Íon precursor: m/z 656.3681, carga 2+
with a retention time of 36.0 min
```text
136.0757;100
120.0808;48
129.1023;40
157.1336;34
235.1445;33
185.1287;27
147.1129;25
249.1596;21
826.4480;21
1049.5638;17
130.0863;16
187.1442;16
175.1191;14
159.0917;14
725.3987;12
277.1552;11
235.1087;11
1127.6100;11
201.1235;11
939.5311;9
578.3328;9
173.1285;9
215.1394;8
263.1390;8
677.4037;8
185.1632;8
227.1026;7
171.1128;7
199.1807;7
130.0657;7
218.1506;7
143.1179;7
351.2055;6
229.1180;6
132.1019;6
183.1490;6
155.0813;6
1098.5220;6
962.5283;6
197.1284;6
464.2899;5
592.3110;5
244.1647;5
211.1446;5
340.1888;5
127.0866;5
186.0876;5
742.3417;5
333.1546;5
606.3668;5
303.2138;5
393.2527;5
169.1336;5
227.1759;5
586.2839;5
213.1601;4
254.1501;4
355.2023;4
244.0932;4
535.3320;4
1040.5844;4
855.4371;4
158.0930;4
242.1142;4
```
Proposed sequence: LASTLTFGQFVK 0.99
Mods: none; Chemical formula: C62H98N14O17; Calculated monoisotopic mass: 1310.7234 Da; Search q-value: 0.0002; Observed mass: 1310.722 Da; Order taken from the database: L1-A2, G8-Q9, F10-V11
Fragment annotation:
| m/z | ion |
|---|---|
| 120.0808 | F immonium |
| 129.1023 | y1-H2O |
| 157.1336 | a2 |
| 185.1287 | b2 |
| 147.1129 | y1 |
| 826.4480 | y7 |
| 130.0863 | y1-NH3 |
| 725.3987 | y6 |
| 1127.6100 | y10 |
| 939.5311 | y8 |
| 578.3328 | y5 |
| 244.1647 | a3 |
| 333.1546 | FGQ internal |
| 393.2527 | y3 |
| 254.1501 | b3-H2O |
| 355.2023 | b4-H2O |
| 1040.5844 | y9 |

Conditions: Protease: trypsin. Fragmentation was carried out by HCD, with Q Exactive HF as the instrument.